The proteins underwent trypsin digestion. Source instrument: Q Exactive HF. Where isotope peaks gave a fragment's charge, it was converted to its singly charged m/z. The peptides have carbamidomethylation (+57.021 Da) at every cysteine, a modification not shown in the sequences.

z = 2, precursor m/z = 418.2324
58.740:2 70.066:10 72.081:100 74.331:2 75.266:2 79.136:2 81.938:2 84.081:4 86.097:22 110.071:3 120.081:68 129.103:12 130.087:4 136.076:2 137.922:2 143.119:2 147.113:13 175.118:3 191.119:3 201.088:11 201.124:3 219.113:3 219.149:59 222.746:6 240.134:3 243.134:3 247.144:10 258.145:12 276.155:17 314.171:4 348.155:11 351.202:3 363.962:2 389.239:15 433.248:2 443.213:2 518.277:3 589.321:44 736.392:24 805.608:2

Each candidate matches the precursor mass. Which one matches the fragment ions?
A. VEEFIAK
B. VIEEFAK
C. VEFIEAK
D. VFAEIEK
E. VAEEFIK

Option D. Matching the b and y ions to the spectrum gives 2 for A, 2 for B, 2 for C, 7 for D and 2 for E.

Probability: 99%
Marked peaks:
72.081  immonium V
84.081  immonium K-17
86.097  immonium L/I
120.081  immonium F
129.103  y1-18
130.087  y1-17
147.113  y1
191.119  internal-FA-28
201.088  internal-AE
219.113  internal-FA
219.149  a2
243.134  internal-EI
247.144  b2
258.145  y2-18
276.155  y2
314.171  internal-AEI
348.155  internal-FAE
389.239  y3
443.213  internal-AEIE
518.277  y4
589.321  y5
736.392  y6